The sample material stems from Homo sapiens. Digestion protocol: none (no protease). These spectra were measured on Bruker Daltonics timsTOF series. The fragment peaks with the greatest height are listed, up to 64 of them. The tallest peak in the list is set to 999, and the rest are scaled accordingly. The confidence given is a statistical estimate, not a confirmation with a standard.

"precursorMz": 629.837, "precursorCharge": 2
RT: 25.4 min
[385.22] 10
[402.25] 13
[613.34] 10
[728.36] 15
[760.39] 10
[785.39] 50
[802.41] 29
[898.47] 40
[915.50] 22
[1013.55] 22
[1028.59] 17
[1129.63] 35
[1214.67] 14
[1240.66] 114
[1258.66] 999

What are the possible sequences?
ETILGDIDRAR 0.99

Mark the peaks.
  385.22 y3-17
  402.25 y3
  613.34 y5-17
  728.36 y6-17
  785.39 y7-17
  802.41 y7
  898.47 y8-17
  915.50 y8
  1013.55 b9
  1028.59 y9
  1129.63 y10
  1258.66 p

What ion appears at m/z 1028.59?
m/z 1028.59: y9, the last 9 residues (ILGDIDRAR), charge 1+.